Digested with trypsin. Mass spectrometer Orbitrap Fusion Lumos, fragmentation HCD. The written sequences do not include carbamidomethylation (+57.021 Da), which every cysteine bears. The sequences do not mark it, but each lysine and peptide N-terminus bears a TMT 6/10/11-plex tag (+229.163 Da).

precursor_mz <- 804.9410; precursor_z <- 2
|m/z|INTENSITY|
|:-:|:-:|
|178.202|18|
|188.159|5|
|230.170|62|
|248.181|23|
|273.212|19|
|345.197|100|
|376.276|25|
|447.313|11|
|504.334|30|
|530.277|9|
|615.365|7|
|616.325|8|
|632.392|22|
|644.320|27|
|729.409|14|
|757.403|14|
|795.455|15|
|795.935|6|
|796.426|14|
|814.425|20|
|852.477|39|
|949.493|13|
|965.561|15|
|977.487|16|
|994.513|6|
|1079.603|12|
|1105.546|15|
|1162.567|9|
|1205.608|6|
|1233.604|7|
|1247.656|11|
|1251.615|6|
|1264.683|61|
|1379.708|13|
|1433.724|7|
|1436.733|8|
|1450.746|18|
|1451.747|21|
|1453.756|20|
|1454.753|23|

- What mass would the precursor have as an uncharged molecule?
  Taking the proton mass 1.00728 off the m/z and then multiplying by 2 gives 1607.867 Da.

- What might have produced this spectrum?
  N(deam)GQNLGYQGAK - confident

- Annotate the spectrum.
  230.170 [intact tag] | 345.197 [b(1)] | 376.276 [y(1)] | 447.313 [y(2)] | 504.334 [y(3)] | 530.277 [b(3)] | 615.365 [y(4)-NH3] | 616.325 [a(4)] | 632.392 [y(4)] | 644.320 [b(4)] | 729.409 [a(5)] | 757.403 [b(5)] | 795.455 [y(5)] | 795.935 [parent-H2O 2+] | 796.426 [parent-NH3 2+] | 814.425 [b(6)] | 852.477 [y(6)] | 949.493 [a(7)] | 965.561 [y(7)] | 977.487 [b(7)] | 1079.603 [y(8)] | 1105.546 [b(8)] | 1162.567 [b(9)] | 1205.608 [a(10)] | 1233.604 [b(10)] | 1247.656 [y(10)-NH3] | 1264.683 [y(10)]

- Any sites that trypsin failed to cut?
  The peptide contains none.

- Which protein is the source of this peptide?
  Protein-glucosylgalactosylhydroxylysine glucosidase (Pgghg, Q8BP56), residues 334 to 344.

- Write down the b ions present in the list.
  b1, b3, b4, b5, b6, b7, b8, b9 and b10.

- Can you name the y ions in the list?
  y1, y2, y3, y4, y5, y6, y7, y8 and y10.